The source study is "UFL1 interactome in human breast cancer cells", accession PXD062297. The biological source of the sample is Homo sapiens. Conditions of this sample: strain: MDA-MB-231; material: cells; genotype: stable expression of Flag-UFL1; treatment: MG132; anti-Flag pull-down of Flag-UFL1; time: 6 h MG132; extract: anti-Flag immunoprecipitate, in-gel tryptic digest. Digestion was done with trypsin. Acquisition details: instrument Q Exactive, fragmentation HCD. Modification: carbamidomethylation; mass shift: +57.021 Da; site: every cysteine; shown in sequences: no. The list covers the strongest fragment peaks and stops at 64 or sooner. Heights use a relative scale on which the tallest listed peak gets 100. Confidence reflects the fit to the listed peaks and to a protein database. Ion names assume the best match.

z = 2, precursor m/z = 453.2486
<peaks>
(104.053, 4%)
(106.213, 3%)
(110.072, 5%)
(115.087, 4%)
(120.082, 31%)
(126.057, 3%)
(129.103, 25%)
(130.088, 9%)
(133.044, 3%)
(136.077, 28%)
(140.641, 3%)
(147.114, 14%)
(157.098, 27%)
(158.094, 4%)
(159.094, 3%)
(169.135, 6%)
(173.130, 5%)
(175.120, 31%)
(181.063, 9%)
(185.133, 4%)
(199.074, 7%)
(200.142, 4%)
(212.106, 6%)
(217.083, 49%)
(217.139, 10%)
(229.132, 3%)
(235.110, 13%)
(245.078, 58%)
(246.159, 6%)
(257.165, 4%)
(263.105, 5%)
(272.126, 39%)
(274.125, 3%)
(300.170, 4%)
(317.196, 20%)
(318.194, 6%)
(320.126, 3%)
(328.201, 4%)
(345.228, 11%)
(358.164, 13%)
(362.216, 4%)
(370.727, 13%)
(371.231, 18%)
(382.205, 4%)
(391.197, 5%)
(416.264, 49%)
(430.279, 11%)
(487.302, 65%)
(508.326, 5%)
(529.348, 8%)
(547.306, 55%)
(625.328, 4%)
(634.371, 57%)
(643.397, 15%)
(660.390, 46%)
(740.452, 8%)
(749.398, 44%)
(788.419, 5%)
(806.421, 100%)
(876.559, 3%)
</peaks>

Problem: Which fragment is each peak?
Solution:
175.120: y1 +R
246.159: y2 +A
317.196: y3 +A
430.279: y4 +L
487.302: y5 +G
634.371: y6 +F
749.398: y7 +D
806.421: y8 +G
157.098: b2 +VG
272.126: b3 +D
158.094: y1-NH3
229.132: y2-NH3
300.170: y3-NH3
129.103: a2
235.110: DF-CO internal
263.105: DF internal
320.126: GDF internal
120.082: immonium F

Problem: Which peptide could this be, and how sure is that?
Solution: VGDFGLAAR
Probability: 99%

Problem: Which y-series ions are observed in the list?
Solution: y1, y2, y3, y4, y5, y6, y7 and y8.

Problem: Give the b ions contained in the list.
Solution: b2 and b3.

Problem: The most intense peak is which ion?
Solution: The signal at m/z 806.421 is annotated y8: the last 8 residues (GDFGLAAR), charge 1+.

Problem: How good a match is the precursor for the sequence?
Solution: m/z calculated: 453.2456. Resulting error: +6.6 ppm.